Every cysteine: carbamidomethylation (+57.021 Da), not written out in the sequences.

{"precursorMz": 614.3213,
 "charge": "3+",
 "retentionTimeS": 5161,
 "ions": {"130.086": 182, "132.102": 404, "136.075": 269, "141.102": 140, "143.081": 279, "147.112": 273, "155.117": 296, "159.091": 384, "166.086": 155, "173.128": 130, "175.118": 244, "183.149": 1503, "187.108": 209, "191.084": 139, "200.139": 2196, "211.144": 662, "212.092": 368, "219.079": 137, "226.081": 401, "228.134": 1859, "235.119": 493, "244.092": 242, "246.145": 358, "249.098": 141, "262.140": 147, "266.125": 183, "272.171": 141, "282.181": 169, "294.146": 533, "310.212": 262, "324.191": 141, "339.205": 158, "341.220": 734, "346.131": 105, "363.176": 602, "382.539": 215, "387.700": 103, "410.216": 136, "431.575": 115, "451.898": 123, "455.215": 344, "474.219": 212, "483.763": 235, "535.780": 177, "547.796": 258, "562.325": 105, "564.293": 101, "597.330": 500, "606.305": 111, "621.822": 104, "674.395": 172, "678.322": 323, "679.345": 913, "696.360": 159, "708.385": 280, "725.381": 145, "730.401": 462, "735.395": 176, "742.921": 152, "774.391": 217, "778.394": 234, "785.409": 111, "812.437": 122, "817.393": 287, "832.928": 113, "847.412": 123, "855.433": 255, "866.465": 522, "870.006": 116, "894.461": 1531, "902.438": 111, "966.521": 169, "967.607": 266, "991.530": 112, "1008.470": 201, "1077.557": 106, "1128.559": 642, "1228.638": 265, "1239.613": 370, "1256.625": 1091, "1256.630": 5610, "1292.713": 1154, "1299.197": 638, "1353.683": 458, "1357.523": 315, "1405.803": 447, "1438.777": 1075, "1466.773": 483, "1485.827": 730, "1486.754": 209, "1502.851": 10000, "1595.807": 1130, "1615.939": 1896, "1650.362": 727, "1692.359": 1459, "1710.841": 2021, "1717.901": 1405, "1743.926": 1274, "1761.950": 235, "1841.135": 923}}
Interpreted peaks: y1 +L at 132.102, y2 +N at 246.145, b5 at 708.385, b6 +W at 894.461, b7 +P at 991.530, b8 +H at 1128.559, b9 +Q at 1256.630, b10 +P at 1353.683, b11 +I at 1466.773, b12 +E at 1595.807, b13++ +N at 855.433, y6-NH3 at 696.360, b9-NH3 at 1239.613, b11-NH3++ at 725.381, a6 at 866.465, a9 at 1228.638, a11 at 1438.777, int QPI at 339.205, int PHQ at 363.176, Y immonium at 136.075, W immonium at 159.091
Matches:
- RKYPYWPHQPIENL, 0.99
Calculated mass: 1839.9420 Da
Share of listed intensity explained: 26%
Cleavages seen: 9 of 13
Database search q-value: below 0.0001
Species: Rattus norvegicus
Observed mass: 1839.942 Da
Order not fixed by the main ion series: R1-Y5
Likely interfering peptide: NLLPIVVQHVAGSSRPR (3+), giving y1 at 175.118, b2 at 228.134, y2 at 272.171, b3 at 341.220, y7 at 730.401, y9 at 966.521, y12 at 1292.713, y13 at 1405.803, y14 at 1502.851, y15 at 1615.939

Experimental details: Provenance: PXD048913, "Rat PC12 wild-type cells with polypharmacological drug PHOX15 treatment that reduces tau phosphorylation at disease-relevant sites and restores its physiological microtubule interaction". This one is from Rattus norvegicus. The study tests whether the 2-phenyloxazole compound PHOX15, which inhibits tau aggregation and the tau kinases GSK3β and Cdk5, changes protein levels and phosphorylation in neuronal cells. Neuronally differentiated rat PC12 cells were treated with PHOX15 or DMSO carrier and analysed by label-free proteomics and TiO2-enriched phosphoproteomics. Enzymatic digestion was performed using trypsin. For these measurements the instrument was Q Exactive.